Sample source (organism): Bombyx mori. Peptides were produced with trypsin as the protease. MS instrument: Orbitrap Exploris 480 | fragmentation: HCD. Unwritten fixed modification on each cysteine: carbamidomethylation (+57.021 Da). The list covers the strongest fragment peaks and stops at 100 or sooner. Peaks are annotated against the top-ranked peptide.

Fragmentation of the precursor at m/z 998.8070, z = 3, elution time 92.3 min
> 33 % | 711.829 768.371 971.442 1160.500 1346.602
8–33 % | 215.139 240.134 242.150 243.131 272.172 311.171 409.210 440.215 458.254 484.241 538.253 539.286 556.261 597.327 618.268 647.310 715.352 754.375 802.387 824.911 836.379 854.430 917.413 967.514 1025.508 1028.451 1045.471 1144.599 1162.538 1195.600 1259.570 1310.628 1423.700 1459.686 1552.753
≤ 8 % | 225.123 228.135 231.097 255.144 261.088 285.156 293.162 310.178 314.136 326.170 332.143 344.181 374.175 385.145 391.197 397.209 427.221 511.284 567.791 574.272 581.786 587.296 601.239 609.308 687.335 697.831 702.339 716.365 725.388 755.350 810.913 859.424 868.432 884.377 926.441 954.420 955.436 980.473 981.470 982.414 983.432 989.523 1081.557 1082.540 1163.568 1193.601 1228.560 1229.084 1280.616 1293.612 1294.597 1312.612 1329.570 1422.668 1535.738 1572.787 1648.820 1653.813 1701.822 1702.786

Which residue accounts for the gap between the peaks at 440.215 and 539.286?
The distance between the peaks is 99.071, which fits the residue mass of valine (V), 99.068.

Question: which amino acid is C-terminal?
Arginine, symbol R.

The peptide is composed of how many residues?
Residues: 26.

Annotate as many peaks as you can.
272.172 (y2 +PR) | 458.254 (y3 +W) | 587.296 (y4 +E) | 715.352 (y6 +GA) | 802.387 (y7 +S) | 917.413 (y8 +D) | 1045.471 (y9 +Q) | 1160.500 (y10 +D) | 1259.570 (y11 +V) | 1346.602 (y12 +S) | 1459.686 (y13 +I) | 1572.787 (y14 +L) | 1701.822 (y15 +E) | 1228.560 (y21^2+) | 240.134 (b2 +[-17.0265]-QK) | 311.171 (b3 +A) | 440.215 (b4 +E) | 539.286 (b5 +V) | 702.339 (b6 +Y) | 926.441 (b8 +SH) | 1025.508 (b9 +V) | 581.786 (b10^2+ +H) | 1293.612 (b11 +M) | 647.310 (b11^2+) | 1422.668 (b12 +E) | 711.829 (b12^2+) | 1535.738 (b13 +L) | 768.371 (b13^2+) | 1648.820 (b14 +I) | 824.911 (b14^2+) | 868.432 (b15^2+ +S) | 255.144 (y2-NH3) | 1028.451 (y9-NH3) | 1329.570 (y12-NH3) | 293.162 (b3-H2O) | 859.424 (b15-H2O^2+) | 374.175 (internal MEL)

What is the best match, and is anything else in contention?
- [-17.0265]-QKAEVYSHVHMELISVDQDSGAEWPR, 0.99
Probable co-eluting peptide: ELTTEIDNNIEQISSYK, 2+, precursor 998.99. Ions: 310.178 (y2) | 344.181 (b3) | 397.209 (y3) | 484.241 (y4) | 574.272 (b5) | 597.327 (y5) | 725.388 (y6) | 854.430 (y7) | 967.514 (y8) | 1081.557 (y9) | 1195.600 (y10) | 1310.628 (y11) | 1552.753 (y13)